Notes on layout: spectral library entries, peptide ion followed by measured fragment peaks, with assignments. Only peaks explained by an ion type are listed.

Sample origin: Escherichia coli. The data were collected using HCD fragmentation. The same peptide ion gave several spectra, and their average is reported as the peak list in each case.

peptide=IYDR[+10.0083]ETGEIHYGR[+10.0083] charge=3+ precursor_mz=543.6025
> 102.055 19 [immonium E]
> 110.071 100 [immonium H]
> 136.075 37 [immonium Y]
> 167.116 4 [y1-H2O]
> 185.127 27 [y1]
> 242.148 12 [y2]
> 249.159 5 [a2]
> 271.638 15 [y4^2+]
> 405.211 29 [y3]
> 619.312 5 [y10^2+]
> 655.354 5 [y5]
> 676.825 3 [y11^2+]
> 758.357 9 [y12^2+]
> 841.416 3 [y7]
> 845.399 4 [b7]
> 942.463 3 [y8]
> 946.448 14 [a8]
> 974.443 20 [b8]
Match confidence: confident, 99%